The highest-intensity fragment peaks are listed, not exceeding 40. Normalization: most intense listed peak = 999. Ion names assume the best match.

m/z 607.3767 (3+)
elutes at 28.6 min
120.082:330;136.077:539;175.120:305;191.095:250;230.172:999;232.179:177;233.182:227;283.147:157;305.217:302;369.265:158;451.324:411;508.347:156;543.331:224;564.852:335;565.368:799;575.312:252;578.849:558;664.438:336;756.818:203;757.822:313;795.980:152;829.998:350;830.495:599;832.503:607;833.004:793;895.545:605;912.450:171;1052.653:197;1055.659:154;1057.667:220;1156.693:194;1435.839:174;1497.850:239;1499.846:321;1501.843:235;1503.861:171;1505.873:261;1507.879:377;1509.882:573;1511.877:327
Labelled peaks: intact tag = 305.217 | b1²⁺ = 369.265 | y1 = 451.324 | y2 = 508.347 | b5²⁺ = 543.331 | y3 = 565.368 | b6²⁺ = 578.849 | y4 = 664.438 | b6 = 1156.693
Putative IDs:
#1 [+304.2071]-K[+304.2071]SSSSAVGGK[+304.2071] (high)
Modified residues: a TMTpro tag on the N-terminus, a TMTpro tag on K1 and a TMTpro tag on K10
Molecular formula: C60[13C]21H141N15[15N]6O24
Monoisotopic mass: 1819.0985 Da
Mass error: +5.4 ppm
Cleavages seen: 6 of 9
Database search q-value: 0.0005
Source protein: MAP/microtubule affinity-regulating kinase 3 (Mark3, Q03141)
Protein's organism: Mus musculus
Order not shown by the fragments: none

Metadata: Taxon: Mus musculus. Sample conditions: run type: fraction series; material: neocortex; fraction: basic pH fraction 20. The proteins underwent trypsin digestion. Instrument = Orbitrap Exploris 480; fragmentation = HCD.